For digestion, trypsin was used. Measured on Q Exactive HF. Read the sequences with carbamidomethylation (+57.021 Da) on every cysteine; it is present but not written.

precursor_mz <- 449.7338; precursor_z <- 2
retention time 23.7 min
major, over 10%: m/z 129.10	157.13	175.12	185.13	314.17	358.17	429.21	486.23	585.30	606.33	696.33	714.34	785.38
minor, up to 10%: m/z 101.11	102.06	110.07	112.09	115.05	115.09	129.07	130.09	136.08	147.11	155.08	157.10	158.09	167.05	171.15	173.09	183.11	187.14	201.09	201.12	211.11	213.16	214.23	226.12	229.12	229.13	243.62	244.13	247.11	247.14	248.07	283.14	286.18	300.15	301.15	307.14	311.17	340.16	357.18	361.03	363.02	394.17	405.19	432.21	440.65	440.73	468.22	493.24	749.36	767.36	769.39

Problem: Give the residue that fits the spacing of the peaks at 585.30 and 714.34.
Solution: A residue mass of 129.04, that of glutamate (E), matches the observed gap of 129.04.

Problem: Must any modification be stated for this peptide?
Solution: The answer is no.

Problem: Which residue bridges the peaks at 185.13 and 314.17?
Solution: The separation is 129.04, consistent with glutamate (E) at residue mass 129.04.

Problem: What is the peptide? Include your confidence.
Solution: IAEEPSPR
Confidence: firm

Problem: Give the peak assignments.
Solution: 102.06 [immonium E]; 112.09 [immonium R-NH3]; 157.13 [a2]; 158.09 [y1-NH3]; 173.09 [int AE-CO]; 175.12 [y1]; 185.13 [b2]; 201.09 [int AE]; 286.18 [a3]; 314.17 [b3]; 440.73 [prec-H2O 2+]; 585.30 [y5]; 696.33 [y6-H2O]; 714.34 [y6]; 767.36 [y7-H2O]; 785.38 [y7]

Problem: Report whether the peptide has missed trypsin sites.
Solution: No missed sites.

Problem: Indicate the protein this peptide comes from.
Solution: SH3 domain-binding protein 2 (Sh3bp2, Q06649), residues 361 to 368.

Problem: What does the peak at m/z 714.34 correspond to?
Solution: The m/z 714.34 peak is y6, meaning the last 6 residues (EEPSPR), charge 1+.

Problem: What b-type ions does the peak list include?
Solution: b2 and b3.